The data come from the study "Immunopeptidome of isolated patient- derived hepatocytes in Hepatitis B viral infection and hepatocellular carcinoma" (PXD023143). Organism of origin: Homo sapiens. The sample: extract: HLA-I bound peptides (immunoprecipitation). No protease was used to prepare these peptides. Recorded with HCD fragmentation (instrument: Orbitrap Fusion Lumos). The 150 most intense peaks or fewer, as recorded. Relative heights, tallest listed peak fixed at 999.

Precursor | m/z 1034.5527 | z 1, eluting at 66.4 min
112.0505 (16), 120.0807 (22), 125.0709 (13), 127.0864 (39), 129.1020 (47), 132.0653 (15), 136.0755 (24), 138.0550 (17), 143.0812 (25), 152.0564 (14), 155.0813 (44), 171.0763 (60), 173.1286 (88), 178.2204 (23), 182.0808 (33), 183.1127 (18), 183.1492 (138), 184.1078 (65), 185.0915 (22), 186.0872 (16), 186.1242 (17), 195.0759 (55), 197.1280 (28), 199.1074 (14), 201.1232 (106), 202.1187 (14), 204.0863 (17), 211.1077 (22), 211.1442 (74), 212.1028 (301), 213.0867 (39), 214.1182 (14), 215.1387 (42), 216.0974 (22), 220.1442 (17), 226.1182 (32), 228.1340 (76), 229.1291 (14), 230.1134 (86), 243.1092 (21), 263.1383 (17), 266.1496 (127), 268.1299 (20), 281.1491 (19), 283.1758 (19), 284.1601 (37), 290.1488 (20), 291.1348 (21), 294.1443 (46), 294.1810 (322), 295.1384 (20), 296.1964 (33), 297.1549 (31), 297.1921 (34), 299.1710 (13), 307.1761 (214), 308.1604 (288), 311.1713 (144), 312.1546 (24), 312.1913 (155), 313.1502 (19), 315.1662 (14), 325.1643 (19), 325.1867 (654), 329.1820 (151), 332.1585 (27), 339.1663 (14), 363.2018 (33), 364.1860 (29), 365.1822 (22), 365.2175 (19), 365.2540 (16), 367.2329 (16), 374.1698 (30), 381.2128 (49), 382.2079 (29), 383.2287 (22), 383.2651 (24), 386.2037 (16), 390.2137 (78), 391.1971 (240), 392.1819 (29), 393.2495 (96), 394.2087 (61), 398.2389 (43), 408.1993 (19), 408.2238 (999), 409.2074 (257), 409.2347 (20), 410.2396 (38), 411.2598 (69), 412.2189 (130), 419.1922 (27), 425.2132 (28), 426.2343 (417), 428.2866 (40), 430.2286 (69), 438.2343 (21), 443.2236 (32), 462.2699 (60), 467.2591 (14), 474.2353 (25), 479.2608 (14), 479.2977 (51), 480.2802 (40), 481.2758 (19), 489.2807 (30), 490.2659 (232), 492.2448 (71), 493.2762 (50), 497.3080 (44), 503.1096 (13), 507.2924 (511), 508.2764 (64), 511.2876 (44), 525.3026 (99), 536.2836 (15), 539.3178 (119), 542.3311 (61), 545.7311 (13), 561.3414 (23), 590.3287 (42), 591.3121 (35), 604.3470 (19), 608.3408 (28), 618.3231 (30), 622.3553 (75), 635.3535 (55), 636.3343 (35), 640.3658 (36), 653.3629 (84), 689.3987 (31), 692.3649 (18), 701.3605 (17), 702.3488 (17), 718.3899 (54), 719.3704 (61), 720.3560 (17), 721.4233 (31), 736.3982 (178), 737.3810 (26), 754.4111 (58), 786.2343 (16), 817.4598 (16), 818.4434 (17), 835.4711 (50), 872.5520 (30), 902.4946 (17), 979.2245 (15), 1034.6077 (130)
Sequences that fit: {"NPITVQTVY": "99%"}
Mods: none
Molecular formula: C47H75N11O15
Bonds covered: 7 of 8
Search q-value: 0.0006
Protein match: Lipopolysaccharide-induced tumor necrosis factor-alpha factor (LITAF, Q99732)
Position in protein: 72-80
Taxon: Homo sapiens
Order not shown by the fragments: N1-P2
Fragment ions:
m/z 408.22: b4-H2O
m/z 325.19: b3
m/z 507.29: b5-H2O
m/z 426.23: b4
m/z 294.18: int. PIT-H2O
m/z 212.10: b2
m/z 409.21: b4-NH3
m/z 736.40: b7-H2O
m/z 312.19: int. PIT
m/z 329.18: int. TVQ
m/z 311.17: int. TVQ-H2O
m/z 183.15: int. PI-CO
m/z 539.32: int. PITVQ
m/z 201.12: int. TV
m/z 525.30: b5
m/z 173.13: int. TV-CO
m/z 230.11: int. QT
m/z 653.36: b6
m/z 228.13: int. VQ
m/z 211.14: int. PI
m/z 492.24: y4-H2O
m/z 430.23: int. TVQT
m/z 411.26: int. PITV
m/z 184.11: a2
m/z 508.28: b5-NH3
m/z 754.41: b7
m/z 635.35: b6-H2O
m/z 835.47: b8-H2O
m/z 497.31: a5
m/z 398.24: a4
m/z 215.14: int. IT
m/z 640.37: int. PITVQT
m/z 591.31: y5-H2O
m/z 636.33: b6-NH3
m/z 297.19: a3
m/z 182.08: y1
m/z 364.19: y3-H2O
m/z 197.13: int. IT-H2O
m/z 737.38: b7-NH3
m/z 136.08: imm. Y
m/z 281.15: y2
m/z 183.11: int. TV-H2O
m/z 692.36: y6-H2O
m/z 263.14: y2-H2O
m/z 902.49: y8-H2O
m/z 202.12: int. QT-CO